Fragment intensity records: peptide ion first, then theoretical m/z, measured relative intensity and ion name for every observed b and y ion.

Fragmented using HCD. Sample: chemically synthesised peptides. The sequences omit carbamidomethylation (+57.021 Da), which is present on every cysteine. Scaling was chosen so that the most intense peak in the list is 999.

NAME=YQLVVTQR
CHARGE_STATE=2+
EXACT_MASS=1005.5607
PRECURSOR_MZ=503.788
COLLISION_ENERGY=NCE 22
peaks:
Masse 175.119 Int. 12 <y1>
Masse 292.129 Int. 739 <b2>
Masse 303.178 Int. 17 <y2>
Masse 358.227 Int. 9 <y6(2+)>
Masse 404.225 Int. 126 <y3>
Masse 405.213 Int. 251 <b3>
Masse 422.256 Int. 47 <y7(2+)>
Masse 503.294 Int. 357 <y4>
Masse 504.282 Int. 659 <b4>
Masse 602.362 Int. 406 <y5>
Masse 603.350 Int. 125 <b5>
Masse 704.398 Int. 5 <b6>
Masse 715.446 Int. 999 <y6>
Masse 832.456 Int. 2 <b7>
Masse 843.505 Int. 22 <y7>
END

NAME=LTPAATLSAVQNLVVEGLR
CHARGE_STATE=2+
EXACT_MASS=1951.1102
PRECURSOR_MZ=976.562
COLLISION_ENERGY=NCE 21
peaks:
Masse 175.119 Int. 171 <y1>
Masse 345.224 Int. 399 <y3>
Masse 474.267 Int. 514 <y4>
Masse 555.314 Int. 191 <b6>
Masse 573.336 Int. 435 <y5>
Masse 668.398 Int. 435 <b7>
Masse 672.404 Int. 245 <y6>
Masse 755.430 Int. 236 <b8>
Masse 826.467 Int. 345 <b9>
Masse 899.531 Int. 259 <y8>
Masse 925.535 Int. 331 <b10>
Masse 1027.589 Int. 323 <y9>
Masse 1053.594 Int. 196 <b11>
Masse 1126.658 Int. 447 <y10>
Masse 1197.695 Int. 271 <y11>
Masse 1284.727 Int. 999 <y12>
END

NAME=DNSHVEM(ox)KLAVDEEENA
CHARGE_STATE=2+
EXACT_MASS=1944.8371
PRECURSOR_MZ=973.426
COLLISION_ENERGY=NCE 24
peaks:
Masse 204.098 Int. 181 <y2>
Masse 333.140 Int. 202 <y3>
Masse 454.168 Int. 379 <b4>
Masse 462.183 Int. 189 <y4>
Masse 553.237 Int. 501 <b5>
Masse 591.226 Int. 198 <y5>
Masse 678.317 Int. 172 <b12(2+)>
Masse 682.279 Int. 239 <b6>
Masse 706.253 Int. 299 <y6>
Masse 742.838 Int. 161 <b13(2+)>
Masse 805.321 Int. 214 <y7>
Masse 807.359 Int. 481 <b14(2+)>
Masse 815.375 Int. 148 <y14(2+)>
Masse 829.315 Int. 211 <b7>
Masse 858.891 Int. 124 <y15(2+)>
Masse 871.881 Int. 999 <b15(2+)>
Masse 876.358 Int. 167 <y8>
Masse 915.912 Int. 287 <y16(2+)>
Masse 928.902 Int. 944 <b16(2+)>
Masse 957.409 Int. 164 <b8>
Masse 989.442 Int. 115 <y9>
Masse 1070.494 Int. 246 <b9>
Masse 1141.531 Int. 360 <b10>
Masse 1240.599 Int. 494 <b11>
Masse 1355.626 Int. 162 <b12>
Masse 1393.615 Int. 103 <y12>
Masse 1492.684 Int. 54 <y13>
END

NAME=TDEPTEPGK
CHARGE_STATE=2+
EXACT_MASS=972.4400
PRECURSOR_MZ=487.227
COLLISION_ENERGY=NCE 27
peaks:
Masse 147.113 Int. 97 <y1>
Masse 204.134 Int. 37 <y2>
Masse 217.082 Int. 690 <b2>
Masse 301.187 Int. 546 <y3>
Masse 314.669 Int. 137 <y6(2+)>
Masse 346.124 Int. 260 <b3>
Masse 430.230 Int. 44 <y4>
Masse 531.277 Int. 87 <y5>
Masse 628.330 Int. 999 <y6>
Masse 757.373 Int. 341 <y7>
Masse 872.400 Int. 127 <y8>
END